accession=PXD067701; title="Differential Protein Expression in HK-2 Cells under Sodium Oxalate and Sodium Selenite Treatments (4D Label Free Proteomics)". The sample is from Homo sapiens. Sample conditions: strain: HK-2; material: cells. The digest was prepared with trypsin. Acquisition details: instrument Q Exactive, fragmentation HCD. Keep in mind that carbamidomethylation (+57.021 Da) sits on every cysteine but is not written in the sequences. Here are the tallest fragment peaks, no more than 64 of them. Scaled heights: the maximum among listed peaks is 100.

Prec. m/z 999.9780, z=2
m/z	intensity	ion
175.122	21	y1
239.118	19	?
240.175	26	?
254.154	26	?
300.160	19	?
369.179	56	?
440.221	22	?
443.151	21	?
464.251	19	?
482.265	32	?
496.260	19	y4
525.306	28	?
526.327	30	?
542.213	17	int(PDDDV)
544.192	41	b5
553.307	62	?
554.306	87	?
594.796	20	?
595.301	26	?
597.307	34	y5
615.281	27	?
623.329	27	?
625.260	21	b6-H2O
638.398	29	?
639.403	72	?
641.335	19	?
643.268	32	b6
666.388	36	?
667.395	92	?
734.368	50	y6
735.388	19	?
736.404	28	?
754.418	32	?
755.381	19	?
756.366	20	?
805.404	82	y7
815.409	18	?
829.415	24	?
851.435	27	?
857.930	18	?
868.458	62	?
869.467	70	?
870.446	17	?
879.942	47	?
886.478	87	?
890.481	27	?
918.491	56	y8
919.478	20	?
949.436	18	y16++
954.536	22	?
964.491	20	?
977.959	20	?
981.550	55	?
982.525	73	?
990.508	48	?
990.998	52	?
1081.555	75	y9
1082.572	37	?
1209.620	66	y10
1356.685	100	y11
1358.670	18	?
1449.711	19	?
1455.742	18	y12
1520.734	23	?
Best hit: TPDDDVFQYLAHTYASR
ID confidence: confident, 99%
Modified residues: none | Explained intensity: 27% | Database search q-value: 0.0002 | Precursor neutral mass: 1997.941 Da | Specificity: one end was not made by the enzyme